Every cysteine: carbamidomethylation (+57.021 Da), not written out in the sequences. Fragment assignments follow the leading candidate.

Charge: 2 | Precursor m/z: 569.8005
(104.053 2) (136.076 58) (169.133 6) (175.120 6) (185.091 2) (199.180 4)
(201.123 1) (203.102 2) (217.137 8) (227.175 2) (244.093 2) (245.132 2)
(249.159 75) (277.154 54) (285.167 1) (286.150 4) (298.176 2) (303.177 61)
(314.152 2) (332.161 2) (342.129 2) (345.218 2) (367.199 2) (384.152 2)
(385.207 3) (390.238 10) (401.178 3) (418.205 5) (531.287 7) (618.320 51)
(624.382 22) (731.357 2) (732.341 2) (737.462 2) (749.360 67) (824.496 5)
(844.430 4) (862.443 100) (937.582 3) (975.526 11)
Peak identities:
175.120  y1 +R
303.177  y2 +Q
418.205  y3 +D
531.287  y4 +I
618.320  y5 +S
749.360  y6 +M
862.443  y7 +L
975.526  y8 +L
277.154  b2 +YL
390.238  b3 +L
285.167  y2-H2O
286.150  y2-NH3
401.178  y3-NH3
844.430  y7-H2O
249.159  a2
199.180  internal LL-CO
201.123  internal SI
217.137  internal LM-CO
227.175  internal LL
244.093  internal DQ
245.132  internal LM
314.152  internal LMS-H2O
332.161  internal LMS
104.053  imm(M)
136.076  imm(Y)
Peptide: YLLMSIDQR
Confidence: 99%
PTMs: none | Elemental formula: C50H83N13O15S | Share of listed intensity explained: 91% | Precursor neutral mass: 1137.586 Da

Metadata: Sample details: material: cells. The protease here was trypsin. The measurements were made on Orbitrap Fusion Lumos.